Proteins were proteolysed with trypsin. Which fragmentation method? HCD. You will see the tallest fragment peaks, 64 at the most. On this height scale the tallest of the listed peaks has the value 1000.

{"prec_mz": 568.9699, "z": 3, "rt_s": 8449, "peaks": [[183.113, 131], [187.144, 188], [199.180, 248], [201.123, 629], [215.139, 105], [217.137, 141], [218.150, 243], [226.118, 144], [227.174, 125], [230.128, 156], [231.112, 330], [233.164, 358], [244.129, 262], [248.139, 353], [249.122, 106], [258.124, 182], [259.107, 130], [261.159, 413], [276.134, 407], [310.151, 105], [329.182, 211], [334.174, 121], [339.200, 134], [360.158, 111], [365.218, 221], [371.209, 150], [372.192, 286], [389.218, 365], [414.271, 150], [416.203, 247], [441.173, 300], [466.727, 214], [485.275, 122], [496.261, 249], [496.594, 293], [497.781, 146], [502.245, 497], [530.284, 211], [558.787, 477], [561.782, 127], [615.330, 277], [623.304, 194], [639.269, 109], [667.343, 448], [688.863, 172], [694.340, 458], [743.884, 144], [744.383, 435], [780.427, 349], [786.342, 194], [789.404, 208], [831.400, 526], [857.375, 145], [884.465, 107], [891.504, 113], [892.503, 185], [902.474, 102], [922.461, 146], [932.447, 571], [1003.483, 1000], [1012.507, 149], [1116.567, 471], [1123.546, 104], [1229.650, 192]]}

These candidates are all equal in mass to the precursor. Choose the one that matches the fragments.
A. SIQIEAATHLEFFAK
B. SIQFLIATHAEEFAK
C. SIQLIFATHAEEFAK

B, SIQFLIATHAEEFAK. Matched ions (b and y): 7 for A, 19 for B and 15 for C.

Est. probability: 99%
Interpreted peaks: y3 2+ at 183.11, internal-LI-CO at 199.18, b2 at 201.12, y2 at 218.15, internal-LI at 227.17, internal-FL-CO at 233.16, internal-QF-CO at 248.14, internal-FL at 261.16, internal-QF at 276.13, internal-ATH at 310.15, b3 at 329.18, y3 at 365.22, internal-IQF at 389.22, y7 2+ at 416.20, y8 2+ at 466.73, y9 2+ at 502.25, y10 2+ at 558.79, y11 2+ at 615.33, y5 at 623.30, y12 2+ at 688.86, y6 at 694.34, y13-H2O 2+ at 743.88, b13 2+ at 744.38, y7 at 831.40, y8 at 932.45, y9 at 1003.48, y10 at 1116.57, y11 at 1229.65